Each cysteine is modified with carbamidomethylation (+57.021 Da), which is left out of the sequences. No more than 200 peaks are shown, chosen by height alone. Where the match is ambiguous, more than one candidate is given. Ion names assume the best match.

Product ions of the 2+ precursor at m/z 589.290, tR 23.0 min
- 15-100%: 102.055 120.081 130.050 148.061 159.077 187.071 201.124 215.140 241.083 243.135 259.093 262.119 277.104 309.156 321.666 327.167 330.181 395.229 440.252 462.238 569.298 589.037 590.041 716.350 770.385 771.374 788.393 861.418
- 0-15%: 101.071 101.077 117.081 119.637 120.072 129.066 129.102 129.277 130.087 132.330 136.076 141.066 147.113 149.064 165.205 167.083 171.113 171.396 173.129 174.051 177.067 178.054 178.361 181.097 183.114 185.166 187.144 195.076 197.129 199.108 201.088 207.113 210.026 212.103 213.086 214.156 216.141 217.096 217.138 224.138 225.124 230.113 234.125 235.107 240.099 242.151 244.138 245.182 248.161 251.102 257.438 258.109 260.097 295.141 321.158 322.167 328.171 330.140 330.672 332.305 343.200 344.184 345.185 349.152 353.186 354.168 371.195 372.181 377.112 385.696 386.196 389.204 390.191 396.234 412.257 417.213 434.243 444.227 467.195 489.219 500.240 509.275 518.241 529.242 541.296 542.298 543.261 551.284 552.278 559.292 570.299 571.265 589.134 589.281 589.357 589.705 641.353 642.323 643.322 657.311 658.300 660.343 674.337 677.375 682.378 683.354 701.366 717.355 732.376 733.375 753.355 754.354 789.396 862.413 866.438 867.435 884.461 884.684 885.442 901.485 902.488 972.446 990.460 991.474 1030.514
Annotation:
- 148.061: y1 +E
- 277.104: y2 +E
- 390.191: y3 +L
- 518.241: y4 +Q
- 716.350: y6 +PT
- 201.124: b2 +LS
- 462.238: b4 +FN
- 559.292: b5 +P
- 660.343: b6 +T
- 788.393: b7 +Q
- 901.485: b8 +L
- 1030.514: b9 +E
- 130.050: y1-H2O
- 259.093: y2-H2O
- 372.181: y3-H2O
- 500.240: y4-H2O
- 183.114: b2-H2O
- 330.181: b3-H2O
- 444.227: b4-H2O
- 642.323: b6-H2O
- 770.385: b7-H2O
- 771.374: b7-NH3
- 884.461: b8-NH3
- 173.129: a2
- 434.243: a4
- 309.156: int. PTQ-H2O
- 327.167: int. PTQ
- 343.200: int. TQL
- 349.152: int. SFN
- 353.186: int. QLE-H2O
- 371.195: int. QLE
- 440.252: int. PTQL
- 569.298: int. PTQLE
- 101.071: imm(Q)
- 102.055: imm(E)
- 120.081: imm(F)
- 149.064: y1 isotope
- 260.097: y2-H2O isotope
- 328.171: int. PTQ isotope
- 570.299: int. PTQLE isotope
- 643.322: b6-H2O isotope
- 717.355: y6 isotope
- 789.396: b7 isotope
- 902.488: b8 isotope
Hits:
1. LSFNPTQLEE [confident, 99%]
Theoretical neutral mass: 1176.5663 Da; Bond coverage: 7 of 9; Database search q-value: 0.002; Source protein: Beta-lactoglobulin (LGB, P02754); Position in protein: 165-174; Taxon: Bos taurus; Neutral mass: 1176.565 Da; Order taken from the database: L1-S2, F3-N4

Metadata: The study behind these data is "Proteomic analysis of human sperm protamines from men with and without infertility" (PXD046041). The sample is from Homo sapiens. Conditions of this sample: material: sperm; extract: acid-extracted protamines, gel bands of protamine 1 and 2. The enzyme used for digestion was trypsin. The experiment used Orbitrap Fusion Lumos as its mass spectrometer.